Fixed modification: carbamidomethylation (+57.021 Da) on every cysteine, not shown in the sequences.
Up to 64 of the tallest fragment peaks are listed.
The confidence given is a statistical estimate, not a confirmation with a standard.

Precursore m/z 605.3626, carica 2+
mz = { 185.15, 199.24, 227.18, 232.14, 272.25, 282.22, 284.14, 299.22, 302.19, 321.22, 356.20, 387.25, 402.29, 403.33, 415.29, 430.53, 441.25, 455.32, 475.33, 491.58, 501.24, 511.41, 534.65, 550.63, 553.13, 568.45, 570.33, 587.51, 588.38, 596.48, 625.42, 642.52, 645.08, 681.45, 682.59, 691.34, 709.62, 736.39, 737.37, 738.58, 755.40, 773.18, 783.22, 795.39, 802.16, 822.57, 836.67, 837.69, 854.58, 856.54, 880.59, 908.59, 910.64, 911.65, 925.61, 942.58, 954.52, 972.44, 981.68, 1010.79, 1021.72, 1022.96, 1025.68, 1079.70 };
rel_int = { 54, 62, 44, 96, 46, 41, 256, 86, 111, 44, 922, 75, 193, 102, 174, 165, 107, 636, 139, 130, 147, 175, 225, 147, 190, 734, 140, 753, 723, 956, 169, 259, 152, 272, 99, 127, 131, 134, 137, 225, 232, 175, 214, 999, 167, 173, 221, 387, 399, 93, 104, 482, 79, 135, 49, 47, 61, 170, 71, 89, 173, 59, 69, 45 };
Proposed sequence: STLINILVGNR[Label:13C(6)15N(4)] [0.99]
Mods: a heavy SILAC label on R11
Formula: C46[13C]6H94N12[15N]4O16
Theoretical neutral mass: 1208.7116 Da
Share of listed intensity explained: 53%
Cleavages seen: 9 of 10
Organism: Staphylococcus aureus
Measured neutral mass: 1208.711 Da
Peak labels: y7 (795.39); precursor-18^2+ (596.48); y3 (356.20); y5 (568.45); y4 (455.32); y8 (908.59); b8 (854.58); y6 (681.45); b6 (642.52); b3-18 (284.14); b7 (755.40); y9^2+ or b5-18 (511.41); b4 (415.29); y9 (1021.72); b6-17 (625.42); b9 (911.65); b3 (302.19); y6 M+1 (682.59); y2 (299.22); a4 (387.25); b10 (1025.68); y1 (185.15); y2-17 (282.22)

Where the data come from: Sample origin: Staphylococcus aureus subsp. aureus str. Newman. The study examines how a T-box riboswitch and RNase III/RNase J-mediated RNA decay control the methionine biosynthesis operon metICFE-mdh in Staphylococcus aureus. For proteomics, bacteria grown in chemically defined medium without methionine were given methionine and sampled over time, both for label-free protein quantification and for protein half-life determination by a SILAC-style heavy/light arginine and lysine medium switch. Cleavage enzyme: trypsin. Fragment m/z values are accurate only to about 0.5.